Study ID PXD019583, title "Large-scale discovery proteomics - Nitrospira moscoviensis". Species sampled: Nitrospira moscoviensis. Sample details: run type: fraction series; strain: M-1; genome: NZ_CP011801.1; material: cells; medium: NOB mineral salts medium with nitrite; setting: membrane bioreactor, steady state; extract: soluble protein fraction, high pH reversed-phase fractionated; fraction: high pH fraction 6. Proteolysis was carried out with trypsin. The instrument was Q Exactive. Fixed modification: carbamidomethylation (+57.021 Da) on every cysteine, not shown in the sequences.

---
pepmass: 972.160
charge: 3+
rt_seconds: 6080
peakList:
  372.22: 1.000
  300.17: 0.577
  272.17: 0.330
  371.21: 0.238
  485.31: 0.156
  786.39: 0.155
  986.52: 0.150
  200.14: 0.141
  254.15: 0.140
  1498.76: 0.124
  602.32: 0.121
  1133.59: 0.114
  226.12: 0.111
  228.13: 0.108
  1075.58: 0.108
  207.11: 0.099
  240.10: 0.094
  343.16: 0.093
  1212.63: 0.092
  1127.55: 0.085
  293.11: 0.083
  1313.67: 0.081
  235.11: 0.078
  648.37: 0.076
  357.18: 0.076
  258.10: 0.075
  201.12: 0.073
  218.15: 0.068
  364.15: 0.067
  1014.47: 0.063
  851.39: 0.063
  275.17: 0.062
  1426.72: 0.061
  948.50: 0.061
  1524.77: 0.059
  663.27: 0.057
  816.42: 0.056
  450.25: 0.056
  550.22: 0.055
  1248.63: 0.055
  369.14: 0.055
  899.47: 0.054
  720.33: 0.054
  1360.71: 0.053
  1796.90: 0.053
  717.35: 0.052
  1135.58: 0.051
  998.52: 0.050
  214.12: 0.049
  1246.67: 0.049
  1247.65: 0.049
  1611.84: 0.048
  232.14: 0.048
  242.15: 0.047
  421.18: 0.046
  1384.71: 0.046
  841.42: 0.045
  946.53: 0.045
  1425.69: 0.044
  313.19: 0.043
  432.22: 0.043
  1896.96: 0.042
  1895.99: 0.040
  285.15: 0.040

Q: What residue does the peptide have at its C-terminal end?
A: K, lysine.

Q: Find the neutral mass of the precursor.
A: The calculation (m/z − 1.00728) × 3 returns 2913.458 Da.

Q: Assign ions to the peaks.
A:
ion	m/z
y2	218.15
y3	275.17
y4	372.22
y5	485.31
y6	648.37
y9	946.53
y10	1075.58
y11	1212.63
y12	1313.67
y13	1384.71
y14	1498.76
y15	1611.84
y17	1796.90
y18	1895.99
y18(2+)	948.50
b2	300.17
b3	371.21
y2-H2O	200.14
y2-NH3	201.12
a2	272.17
int(AY-CO)	207.11
int(VN)	214.12
int(PGA)	226.12
int(IN)	228.13
int(AY)	235.11
int(VNA)	285.15
int(YE)	293.11
int(VVN)	313.19
int(QEV)	357.18
int(AYE)	364.15
int(WAYE)	550.22

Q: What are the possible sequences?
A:
* LWAYEQEVVNAINATHENALYLPGAK (0.99)

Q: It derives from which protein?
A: Glycerol-3-phosphate dehydrogenase [NAD(P)+] (gpsA, A0A0K2G7I1), residues 34 to 59.

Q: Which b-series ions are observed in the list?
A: b2 and b3.

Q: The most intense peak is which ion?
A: m/z 372.22 = y4; the last 4 residues (PGAK), charge 1+.

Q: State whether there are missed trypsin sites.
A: Missed sites: 0.